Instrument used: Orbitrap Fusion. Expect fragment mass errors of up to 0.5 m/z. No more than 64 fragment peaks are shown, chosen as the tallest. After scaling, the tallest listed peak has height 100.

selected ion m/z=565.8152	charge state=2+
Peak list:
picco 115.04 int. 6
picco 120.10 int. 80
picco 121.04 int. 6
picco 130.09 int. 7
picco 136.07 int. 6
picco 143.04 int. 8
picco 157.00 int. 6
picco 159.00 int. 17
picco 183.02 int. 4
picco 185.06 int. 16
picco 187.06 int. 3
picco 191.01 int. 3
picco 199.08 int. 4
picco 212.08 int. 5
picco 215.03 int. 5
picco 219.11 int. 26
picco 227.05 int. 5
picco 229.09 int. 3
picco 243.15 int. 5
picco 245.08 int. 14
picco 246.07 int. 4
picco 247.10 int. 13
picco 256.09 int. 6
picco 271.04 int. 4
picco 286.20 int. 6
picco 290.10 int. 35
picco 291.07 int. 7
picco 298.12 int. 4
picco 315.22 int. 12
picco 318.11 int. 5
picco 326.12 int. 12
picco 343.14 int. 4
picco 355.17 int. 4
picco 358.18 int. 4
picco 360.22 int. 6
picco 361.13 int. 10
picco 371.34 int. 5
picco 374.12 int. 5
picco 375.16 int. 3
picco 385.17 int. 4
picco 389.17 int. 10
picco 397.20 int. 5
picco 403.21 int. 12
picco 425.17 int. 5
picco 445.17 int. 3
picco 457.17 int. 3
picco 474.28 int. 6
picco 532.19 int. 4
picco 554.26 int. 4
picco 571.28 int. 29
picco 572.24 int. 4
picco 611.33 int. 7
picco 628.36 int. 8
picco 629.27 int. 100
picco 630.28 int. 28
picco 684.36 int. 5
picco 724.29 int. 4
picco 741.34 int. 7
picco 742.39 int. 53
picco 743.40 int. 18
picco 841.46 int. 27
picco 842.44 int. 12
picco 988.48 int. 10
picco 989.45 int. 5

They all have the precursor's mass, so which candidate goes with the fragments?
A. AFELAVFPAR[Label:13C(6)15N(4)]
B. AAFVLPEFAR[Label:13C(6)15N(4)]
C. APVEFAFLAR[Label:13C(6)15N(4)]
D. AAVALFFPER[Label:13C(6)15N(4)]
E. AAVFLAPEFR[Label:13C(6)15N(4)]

Answer: B
Matched b and y ions: 5 for A, 13 for B, 3 for C, 4 for D and 9 for E.

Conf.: 99%
Marked peaks: 115.04 (a2), 120.10 (imm F), 143.04 (b2), 185.06 (y1), 256.09 (y2), 290.10 (b3), 315.22 (y5++), 361.13 (a4), 385.17 (y3-H2O), 389.17 (b4), 403.21 (y3), 474.28 (a5), 532.19 (y4), 571.28 (a6), 611.33 (y5-H2O), 629.27 (y5), 630.28 (y5 M+1), 724.29 (y6-H2O), 742.39 (y6), 743.40 (y6 M+1), 841.46 (y7), 842.44 (y7 M+1), 988.48 (y8), 989.45 (y8 M+1)